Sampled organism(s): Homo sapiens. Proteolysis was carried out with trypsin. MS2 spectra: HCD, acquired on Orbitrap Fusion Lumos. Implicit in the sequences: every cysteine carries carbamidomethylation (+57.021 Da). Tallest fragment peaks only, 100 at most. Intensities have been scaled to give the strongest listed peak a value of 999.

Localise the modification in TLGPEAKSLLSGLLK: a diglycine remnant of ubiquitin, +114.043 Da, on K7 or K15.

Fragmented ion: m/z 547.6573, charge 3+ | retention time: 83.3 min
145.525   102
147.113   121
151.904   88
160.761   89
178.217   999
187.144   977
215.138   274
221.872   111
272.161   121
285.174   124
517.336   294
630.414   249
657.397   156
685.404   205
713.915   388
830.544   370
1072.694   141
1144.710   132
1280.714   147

The evidence from y5 at 517.336, y6 at 630.414 and y8 at 830.544 fits K7 and not K15. The peptide is TLGPEAK[+114.0429]SLLSGLLK, with the modification on K7.

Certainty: 0.99
Marked peaks: y1 = 147.113, y3^2+ = 187.144, b2 = 215.138, b3 = 272.161, y5 = 517.336, y6 = 630.414, y12^2+ = 685.404, y13^2+ = 713.915, y8 = 830.544